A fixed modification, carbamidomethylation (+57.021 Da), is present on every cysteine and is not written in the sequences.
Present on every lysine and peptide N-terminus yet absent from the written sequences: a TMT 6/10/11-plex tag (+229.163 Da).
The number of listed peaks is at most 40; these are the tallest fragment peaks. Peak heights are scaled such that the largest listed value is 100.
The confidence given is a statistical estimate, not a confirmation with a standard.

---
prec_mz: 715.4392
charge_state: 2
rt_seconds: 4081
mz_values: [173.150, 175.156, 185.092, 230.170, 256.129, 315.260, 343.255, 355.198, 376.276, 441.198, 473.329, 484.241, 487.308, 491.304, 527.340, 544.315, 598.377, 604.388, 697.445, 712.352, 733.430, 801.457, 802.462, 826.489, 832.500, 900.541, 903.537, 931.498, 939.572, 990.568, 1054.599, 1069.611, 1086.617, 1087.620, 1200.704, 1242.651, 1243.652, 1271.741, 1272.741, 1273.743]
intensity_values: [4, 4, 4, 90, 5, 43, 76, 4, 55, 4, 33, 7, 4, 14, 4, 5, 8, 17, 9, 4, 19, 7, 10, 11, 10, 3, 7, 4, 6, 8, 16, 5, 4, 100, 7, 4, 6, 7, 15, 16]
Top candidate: LPSAVEIDK (almost certain)
Elemental formula: C59[13C]8H114N12[15N]2O19
Calculated monoisotopic mass: 1428.8594 Da
Matched intensity: 79%
Protein match: Signal recognition particle 19 kDa protein (SRP19, Q943Z6)
Position in protein: 54-62
Precursor neutral mass: 1428.864 Da
Annotated peaks: 185.092 PS internal, 230.170 intact tag, 256.129 PSA internal, 315.260 a1+, 343.255 b1+, 355.198 PSAV internal, 376.276 y1+, 484.241 PSAVE internal, 491.304 y2+, 527.340 b3+, 544.315 y8++, 598.377 b4+, 604.388 y3+, 697.445 b5+, 733.430 y4+, 826.489 b6+, 832.500 y5+, 903.537 y6+, 939.572 b7+, 990.568 y7+, 1054.599 b8+, 1069.611 y8-H2O+, 1087.620 y8+

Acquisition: Organism: Arabidopsis thaliana. Recorded for this sample: strain: Col-4; material: seedlings; genotype: wild type; medium: half-strength Murashige and Skoog, 1% sucrose, agar; fraction: 5. The enzyme used for digestion was trypsin. MS instrument: Orbitrap Fusion Lumos | fragmentation: HCD.